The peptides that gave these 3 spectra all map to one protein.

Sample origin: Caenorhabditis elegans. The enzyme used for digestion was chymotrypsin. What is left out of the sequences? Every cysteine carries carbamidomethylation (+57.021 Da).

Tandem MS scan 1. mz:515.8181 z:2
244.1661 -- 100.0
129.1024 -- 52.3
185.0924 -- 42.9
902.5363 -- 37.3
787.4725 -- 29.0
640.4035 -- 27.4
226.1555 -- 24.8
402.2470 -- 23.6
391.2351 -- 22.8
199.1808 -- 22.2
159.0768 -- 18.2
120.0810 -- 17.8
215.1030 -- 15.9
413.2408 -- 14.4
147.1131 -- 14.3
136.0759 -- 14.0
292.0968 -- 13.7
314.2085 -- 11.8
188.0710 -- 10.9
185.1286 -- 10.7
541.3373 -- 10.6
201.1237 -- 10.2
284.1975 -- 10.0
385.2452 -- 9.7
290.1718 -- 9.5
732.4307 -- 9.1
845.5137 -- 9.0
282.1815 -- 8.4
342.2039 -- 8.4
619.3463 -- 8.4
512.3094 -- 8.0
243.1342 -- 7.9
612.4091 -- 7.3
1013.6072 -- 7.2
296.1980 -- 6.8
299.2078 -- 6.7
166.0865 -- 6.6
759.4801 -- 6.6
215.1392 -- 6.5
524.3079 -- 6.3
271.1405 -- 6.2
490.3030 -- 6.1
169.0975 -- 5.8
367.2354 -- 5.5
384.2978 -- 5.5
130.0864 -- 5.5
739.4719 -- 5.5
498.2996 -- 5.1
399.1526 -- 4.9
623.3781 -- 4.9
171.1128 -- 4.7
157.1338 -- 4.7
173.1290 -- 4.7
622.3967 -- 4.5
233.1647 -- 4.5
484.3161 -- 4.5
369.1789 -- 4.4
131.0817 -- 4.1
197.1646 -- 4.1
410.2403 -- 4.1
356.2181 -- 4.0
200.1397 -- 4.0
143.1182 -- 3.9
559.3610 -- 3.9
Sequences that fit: {"KGLLEVFPK": "99%"}
Fragment ions: imm F = 120.0810; y1-H2O = 129.1024; y1-NH3 = 130.0864; int GL-CO = 143.1182; y1 = 147.1131; b2-NH3 = 169.0975; int GL = 171.1128; int LE-CO = 215.1392; y2-H2O = 226.1555; int LE = 243.1342; y2 = 244.1661; b3-NH3 = 282.1815; int GLL = 284.1975; b3 = 299.2078; int LEV = 342.2039; int LLE = 356.2181; y3 = 391.2351; int GLLE = 413.2408; y4 = 490.3030; b5-NH3 = 524.3079; b5 = 541.3373; a6 = 612.4091; y5 = 619.3463; b6-H2O = 622.3967; b6-NH3 = 623.3781; b6 = 640.4035; y6 = 732.4307; a7 = 759.4801; b7 = 787.4725; y7 = 845.5137; y8 = 902.5363

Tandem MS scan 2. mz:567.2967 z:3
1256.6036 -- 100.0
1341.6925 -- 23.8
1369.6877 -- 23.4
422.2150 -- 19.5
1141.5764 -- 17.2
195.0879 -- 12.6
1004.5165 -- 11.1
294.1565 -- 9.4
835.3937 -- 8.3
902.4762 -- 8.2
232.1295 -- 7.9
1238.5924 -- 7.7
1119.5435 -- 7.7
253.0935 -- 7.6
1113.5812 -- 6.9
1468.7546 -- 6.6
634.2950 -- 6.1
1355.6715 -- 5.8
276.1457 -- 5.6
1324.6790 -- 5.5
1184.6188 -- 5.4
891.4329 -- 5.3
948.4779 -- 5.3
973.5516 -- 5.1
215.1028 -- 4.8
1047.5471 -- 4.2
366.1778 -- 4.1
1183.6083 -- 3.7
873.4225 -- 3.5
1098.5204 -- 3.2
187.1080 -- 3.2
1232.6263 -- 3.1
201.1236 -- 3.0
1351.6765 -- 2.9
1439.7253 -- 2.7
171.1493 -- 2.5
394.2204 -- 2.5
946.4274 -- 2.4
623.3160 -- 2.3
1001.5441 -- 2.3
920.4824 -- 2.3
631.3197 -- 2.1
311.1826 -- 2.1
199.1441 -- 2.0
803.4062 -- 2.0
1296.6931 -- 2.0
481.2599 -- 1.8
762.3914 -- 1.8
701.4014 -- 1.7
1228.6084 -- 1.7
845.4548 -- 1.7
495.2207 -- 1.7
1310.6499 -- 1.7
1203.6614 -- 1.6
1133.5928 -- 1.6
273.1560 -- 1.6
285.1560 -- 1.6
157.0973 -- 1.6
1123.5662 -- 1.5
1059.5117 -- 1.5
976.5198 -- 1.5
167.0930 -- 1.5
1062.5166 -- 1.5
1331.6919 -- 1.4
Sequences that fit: {"HGVQPDKEIHDIVVN": "99%"}
Fragment ions: int GV = 157.0973; a2 = 167.0930; int VV-CO = 171.1493; b2 = 195.0879; int VV = 199.1441; y2-NH3 = 215.1028; y2 = 232.1295; int HD = 253.0935; b3-H2O = 276.1457; int GVQ = 285.1560; b3 = 294.1565; int IHD = 366.1778; a4 = 394.2204; b4 = 422.2150; int EIHD = 495.2207; y11-NH3²⁺ = 631.3197; b6 = 634.2950; b7 = 762.3914; b8-H2O = 873.4225; b8 = 891.4329; y8-H2O = 920.4824; a9 = 976.5198; b9 = 1004.5165; a10 = 1113.5812; b10-H2O = 1123.5662; b10 = 1141.5764; a11 = 1228.6084; b11-H2O = 1238.5924; b11 = 1256.6036; a12 = 1341.6925; b12-H2O = 1351.6765; b12 = 1369.6877; b13 = 1468.7546

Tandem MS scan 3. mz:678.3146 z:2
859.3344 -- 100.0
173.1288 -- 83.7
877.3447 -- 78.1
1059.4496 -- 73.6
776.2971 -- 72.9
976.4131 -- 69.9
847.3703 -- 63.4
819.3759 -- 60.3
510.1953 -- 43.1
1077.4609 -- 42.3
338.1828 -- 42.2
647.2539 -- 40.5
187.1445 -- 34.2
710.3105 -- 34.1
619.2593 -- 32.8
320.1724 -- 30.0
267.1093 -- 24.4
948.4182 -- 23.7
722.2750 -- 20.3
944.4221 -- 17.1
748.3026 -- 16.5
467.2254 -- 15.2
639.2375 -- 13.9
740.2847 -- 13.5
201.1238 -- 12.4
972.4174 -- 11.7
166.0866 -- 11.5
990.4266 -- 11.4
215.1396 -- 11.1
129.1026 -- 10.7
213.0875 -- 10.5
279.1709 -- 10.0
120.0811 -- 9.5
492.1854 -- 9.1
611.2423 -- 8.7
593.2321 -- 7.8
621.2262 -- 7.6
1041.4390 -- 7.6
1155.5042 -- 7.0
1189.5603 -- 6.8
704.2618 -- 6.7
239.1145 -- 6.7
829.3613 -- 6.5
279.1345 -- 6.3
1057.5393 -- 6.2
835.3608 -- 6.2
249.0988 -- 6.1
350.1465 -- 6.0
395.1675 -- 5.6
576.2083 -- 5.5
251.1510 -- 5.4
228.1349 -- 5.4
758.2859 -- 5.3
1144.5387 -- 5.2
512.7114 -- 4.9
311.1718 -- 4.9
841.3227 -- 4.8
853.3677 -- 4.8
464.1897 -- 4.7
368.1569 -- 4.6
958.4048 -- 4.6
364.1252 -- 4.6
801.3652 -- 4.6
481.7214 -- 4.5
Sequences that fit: {"SIHEQDHETIF": "99%"}
Fragment ions: imm F = 120.0811; y1 = 166.0866; a2 = 173.1288; b2 = 201.1238; y2 = 279.1709; b3-H2O = 320.1724; b3 = 338.1828; int HET-H2O = 350.1465; int HET = 368.1569; int HEQ = 395.1675; b4 = 467.2254; int HEQD = 510.1953; b6 = 710.3105; a7 = 819.3759; b7-H2O = 829.3613; b7 = 847.3703; a8 = 948.4182; b8-H2O = 958.4048; b8 = 976.4131; b9-H2O = 1059.4496; b9 = 1077.4609; y9 = 1155.5042

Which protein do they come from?
Evolutionarily conserved signaling intermediate in Toll pathway, mitochondrial (CELE_Y17G9B.5, Q9N580).

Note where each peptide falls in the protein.
KGLLEVFPK (86-94), HGVQPDKEIHDIVVN (127-141), SIHEQDHETIF (295-305).

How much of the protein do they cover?
35 of 350 residues; coverage 10%.